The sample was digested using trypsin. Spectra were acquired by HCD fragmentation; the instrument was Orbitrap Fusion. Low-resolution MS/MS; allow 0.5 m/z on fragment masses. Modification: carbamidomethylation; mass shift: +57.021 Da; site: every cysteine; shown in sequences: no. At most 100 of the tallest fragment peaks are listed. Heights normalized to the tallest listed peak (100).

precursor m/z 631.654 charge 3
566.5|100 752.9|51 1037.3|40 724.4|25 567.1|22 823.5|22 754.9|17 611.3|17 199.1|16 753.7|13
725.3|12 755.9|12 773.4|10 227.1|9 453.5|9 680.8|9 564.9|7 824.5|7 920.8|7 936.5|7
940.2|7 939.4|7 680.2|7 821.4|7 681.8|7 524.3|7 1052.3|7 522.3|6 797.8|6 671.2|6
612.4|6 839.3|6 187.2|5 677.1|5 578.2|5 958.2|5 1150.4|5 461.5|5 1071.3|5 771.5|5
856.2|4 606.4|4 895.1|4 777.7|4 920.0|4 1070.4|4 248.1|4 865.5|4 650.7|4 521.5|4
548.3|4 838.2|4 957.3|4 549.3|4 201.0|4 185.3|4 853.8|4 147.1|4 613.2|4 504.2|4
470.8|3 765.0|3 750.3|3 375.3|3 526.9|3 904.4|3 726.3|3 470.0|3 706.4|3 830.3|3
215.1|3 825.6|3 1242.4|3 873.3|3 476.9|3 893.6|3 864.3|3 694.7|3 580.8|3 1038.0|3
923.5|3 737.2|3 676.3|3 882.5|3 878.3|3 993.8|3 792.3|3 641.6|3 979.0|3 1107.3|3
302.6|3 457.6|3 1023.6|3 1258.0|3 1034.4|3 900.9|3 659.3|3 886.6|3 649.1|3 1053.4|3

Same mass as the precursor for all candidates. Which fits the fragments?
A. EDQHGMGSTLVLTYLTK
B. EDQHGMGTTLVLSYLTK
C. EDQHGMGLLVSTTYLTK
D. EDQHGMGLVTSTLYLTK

Answer: B

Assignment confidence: 99%
Ions assigned:
* 147.1 = y1+
* 227.1 = b2-H2O+
* 248.1 = y2+
* 524.3 = y4+
* 567.1 = b5+
* 611.3 = y5+
* 612.4 = y5+ isotope
* 724.4 = y6+
* 725.3 = y6+ isotope
* 754.9 = b7+
* 823.5 = y7+ or b15++
* 856.2 = b8+
* 936.5 = y8+
* 957.3 = b9+
* 1037.3 = y9+
* 1070.4 = b10+